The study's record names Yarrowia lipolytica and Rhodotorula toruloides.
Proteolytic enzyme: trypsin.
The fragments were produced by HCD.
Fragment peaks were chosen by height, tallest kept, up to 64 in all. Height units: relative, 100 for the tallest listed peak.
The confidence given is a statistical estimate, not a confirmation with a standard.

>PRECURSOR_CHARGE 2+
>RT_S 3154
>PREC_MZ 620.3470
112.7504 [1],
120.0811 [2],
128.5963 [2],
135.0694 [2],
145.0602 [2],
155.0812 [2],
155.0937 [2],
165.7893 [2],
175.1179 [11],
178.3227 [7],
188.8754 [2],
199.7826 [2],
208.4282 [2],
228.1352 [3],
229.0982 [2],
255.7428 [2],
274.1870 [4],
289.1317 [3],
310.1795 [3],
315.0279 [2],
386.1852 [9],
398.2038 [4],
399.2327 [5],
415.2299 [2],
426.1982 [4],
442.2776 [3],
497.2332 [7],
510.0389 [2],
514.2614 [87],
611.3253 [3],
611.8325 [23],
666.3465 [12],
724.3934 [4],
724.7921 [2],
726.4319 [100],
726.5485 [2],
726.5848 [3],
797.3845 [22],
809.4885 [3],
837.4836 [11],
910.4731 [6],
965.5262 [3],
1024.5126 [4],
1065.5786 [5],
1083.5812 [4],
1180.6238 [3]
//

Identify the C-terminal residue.
R = arginine.

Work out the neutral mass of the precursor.
1238.679 Da = 2 × (m/z − 1.00728).

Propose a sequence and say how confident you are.
#1 RLEDPIIPMR (prob. 0.99)

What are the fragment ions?
y6 726.4319, b4 514.2614, prec-NH3++ 611.8325, b7 837.4836, y1 175.1179, y3-NH3 386.1852, b4-NH3 497.2332, b3 399.2327, b9 1065.5786, y9 1083.5812, b6 724.3934, b5 611.3253, y2-NH3 289.1317, a7 809.4885, internal PM 229.0982
Looks chimeric with: SGANLMGADLYK, 2+, precursor 620.31. Ions: b2 145.0602, y6 666.3465, y7 797.3845, y8 910.4731, y9 1024.5126